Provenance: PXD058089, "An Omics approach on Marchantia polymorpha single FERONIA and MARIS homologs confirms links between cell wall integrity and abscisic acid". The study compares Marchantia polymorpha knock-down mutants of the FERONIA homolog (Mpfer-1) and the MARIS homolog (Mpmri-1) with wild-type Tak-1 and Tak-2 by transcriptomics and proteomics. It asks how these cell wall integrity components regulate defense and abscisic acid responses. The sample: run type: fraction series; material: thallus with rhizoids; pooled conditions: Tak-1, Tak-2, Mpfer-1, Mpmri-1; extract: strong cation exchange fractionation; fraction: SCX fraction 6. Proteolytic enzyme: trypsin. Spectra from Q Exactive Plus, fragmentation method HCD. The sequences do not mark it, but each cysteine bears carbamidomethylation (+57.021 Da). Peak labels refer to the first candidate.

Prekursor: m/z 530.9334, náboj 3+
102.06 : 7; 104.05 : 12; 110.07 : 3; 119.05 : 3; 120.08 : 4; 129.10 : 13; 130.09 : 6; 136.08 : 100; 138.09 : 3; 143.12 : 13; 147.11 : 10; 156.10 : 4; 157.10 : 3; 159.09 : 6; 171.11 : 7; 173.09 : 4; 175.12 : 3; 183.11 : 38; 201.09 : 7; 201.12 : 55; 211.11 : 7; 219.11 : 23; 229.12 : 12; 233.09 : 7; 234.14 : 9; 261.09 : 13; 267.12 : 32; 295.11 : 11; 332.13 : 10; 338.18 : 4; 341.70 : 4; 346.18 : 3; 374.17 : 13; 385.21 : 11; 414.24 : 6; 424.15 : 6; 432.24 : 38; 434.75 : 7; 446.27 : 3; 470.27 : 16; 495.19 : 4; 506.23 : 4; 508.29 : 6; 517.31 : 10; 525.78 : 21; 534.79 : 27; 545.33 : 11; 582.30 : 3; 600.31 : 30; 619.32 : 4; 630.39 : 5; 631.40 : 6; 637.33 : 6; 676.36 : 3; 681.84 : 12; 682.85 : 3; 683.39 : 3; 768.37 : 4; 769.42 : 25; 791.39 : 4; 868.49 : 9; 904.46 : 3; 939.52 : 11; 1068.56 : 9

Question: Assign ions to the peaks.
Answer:
mz,ion
147.11,y1 +K
234.14,y2 +S
432.24,y4 +PT
545.33,y5 +L
341.70,y6^2+ +H
769.42,y7 +S
385.21,y7^2+
868.49,y8 +V
434.75,y8^2+
939.52,y9 +A
470.27,y9^2+
1068.56,y10 +E
534.79,y10^2+
600.31,y11^2+ +M
681.84,y12^2+ +Y
229.12,b2 +EV
129.10,y1-18
130.09,y1-17
414.24,y4-18
525.78,y10-18^2+
211.11,b2-18
374.17,b3-18
102.06,a1
201.12,a2
143.12,int AV-28
171.11,int AV
173.09,int EA-28
201.09,int EA
233.09,int ME-28
261.09,int ME
267.12,int YM-28
295.11,int YM
332.13,int MEA
338.18,int SHL
424.15,int YME
495.19,int YMEA
104.05,imm(M)
110.07,imm(H)
136.08,imm(Y)

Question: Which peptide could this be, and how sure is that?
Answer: EVYMEAVSHLPTSK
Certainty: confident

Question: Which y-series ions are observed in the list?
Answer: y1, y2, y4, y5, y6, y7, y8, y9, y10, y11 and y12.